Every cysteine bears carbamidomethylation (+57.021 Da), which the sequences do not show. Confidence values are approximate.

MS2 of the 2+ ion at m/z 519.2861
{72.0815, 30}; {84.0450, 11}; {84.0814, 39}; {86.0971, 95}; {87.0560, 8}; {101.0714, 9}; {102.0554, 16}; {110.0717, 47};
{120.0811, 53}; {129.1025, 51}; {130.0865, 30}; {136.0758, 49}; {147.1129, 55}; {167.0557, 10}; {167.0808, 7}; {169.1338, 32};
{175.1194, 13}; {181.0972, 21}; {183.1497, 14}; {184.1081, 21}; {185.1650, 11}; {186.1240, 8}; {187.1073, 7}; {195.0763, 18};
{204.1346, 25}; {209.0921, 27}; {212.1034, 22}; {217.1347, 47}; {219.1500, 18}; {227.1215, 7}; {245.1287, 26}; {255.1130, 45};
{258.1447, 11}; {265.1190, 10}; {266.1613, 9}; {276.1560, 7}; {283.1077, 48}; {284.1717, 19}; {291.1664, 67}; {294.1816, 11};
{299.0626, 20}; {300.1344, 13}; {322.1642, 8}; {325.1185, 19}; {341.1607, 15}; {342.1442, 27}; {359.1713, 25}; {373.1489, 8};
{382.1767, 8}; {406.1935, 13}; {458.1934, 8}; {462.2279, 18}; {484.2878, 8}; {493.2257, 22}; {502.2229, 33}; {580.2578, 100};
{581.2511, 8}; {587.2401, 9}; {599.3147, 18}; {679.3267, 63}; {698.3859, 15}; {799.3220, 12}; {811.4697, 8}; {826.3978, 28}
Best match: EPIVDSLHK
Conf.: near certain, 99%
PTMs: none; Theoretical neutral mass: 1036.5553 Da; Error: +2.3 ppm; Bond coverage: 6 of 8; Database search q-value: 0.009; From protein: Reticulon-like protein (ret-1, G5EDI2); Measured neutral mass: 1036.558 Da
Ions assigned:
{72.0815, 30} [imm. V]; {84.0450, 11} [imm. E-H2O]; {84.0814, 39} [imm. K-NH3]; {86.0971, 95} [imm. L/I]; {87.0560, 8} [?]; {101.0714, 9} [?]; {102.0554, 16} [a1]; {110.0717, 47} [imm. H];
{120.0811, 53} [?]; {129.1025, 51} [y1-H2O]; {130.0865, 30} [y1-NH3]; {136.0758, 49} [?]; {147.1129, 55} [y1]; {167.0557, 10} [?]; {167.0808, 7} [?]; {169.1338, 32} [?];
{175.1194, 13} [?]; {181.0972, 21} [?]; {183.1497, 14} [?]; {184.1081, 21} [?]; {185.1650, 11} [?]; {186.1240, 8} [?]; {187.1073, 7} [?]; {195.0763, 18} [?];
{204.1346, 25} [?]; {209.0921, 27} [b2-H2O]; {212.1034, 22} [?]; {217.1347, 47} [?]; {219.1500, 18} [?]; {227.1215, 7} [?]; {245.1287, 26} [?]; {255.1130, 45} [?];
{258.1447, 11} [?]; {265.1190, 10} [?]; {266.1613, 9} [y2-H2O]; {276.1560, 7} [?]; {283.1077, 48} [?]; {284.1717, 19} [y2]; {291.1664, 67} [?]; {294.1816, 11} [?];
{299.0626, 20} [?]; {300.1344, 13} [?]; {322.1642, 8} [?]; {325.1185, 19} [?]; {341.1607, 15} [?]; {342.1442, 27} [?]; {359.1713, 25} [?]; {373.1489, 8} [?];
{382.1767, 8} [?]; {406.1935, 13} [?]; {458.1934, 8} [?]; {462.2279, 18} [?]; {484.2878, 8} [y4]; {493.2257, 22} [?]; {502.2229, 33} [?]; {580.2578, 100} [?];
{581.2511, 8} [?]; {587.2401, 9} [?]; {599.3147, 18} [y5]; {679.3267, 63} [?]; {698.3859, 15} [y6]; {799.3220, 12} [?]; {811.4697, 8} [y7]; {826.3978, 28} [?]

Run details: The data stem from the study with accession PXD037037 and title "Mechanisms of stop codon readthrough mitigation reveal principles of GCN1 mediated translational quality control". Species listed for the study: Caenorhabditis elegans and Homo sapiens. Digestion was done with trypsin. Mass spectrometer: Q Exactive HF. Fragmentation method: HCD.